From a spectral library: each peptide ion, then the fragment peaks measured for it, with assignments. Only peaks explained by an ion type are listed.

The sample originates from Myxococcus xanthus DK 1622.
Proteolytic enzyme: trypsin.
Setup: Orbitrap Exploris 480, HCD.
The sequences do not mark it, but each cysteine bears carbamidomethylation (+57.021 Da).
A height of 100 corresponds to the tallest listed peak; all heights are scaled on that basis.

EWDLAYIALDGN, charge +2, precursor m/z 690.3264
287.101 35 = y3-H2O,
298.121 31 = b2-H2O,
305.109 100 = y3,
348.193 48 = int(LAY),
357.178 24 = int(ALDG),
400.182 33 = y4-H2O,
413.147 30 = b3-H2O,
418.194 45 = y4,
431.156 34 = b3,
471.224 43 = y5-H2O,
489.236 45 = y5,
597.266 41 = b5-H2O,
602.318 29 = y6,
615.279 46 = b5,
778.341 82 = b6,
891.425 39 = b7
How sure: secure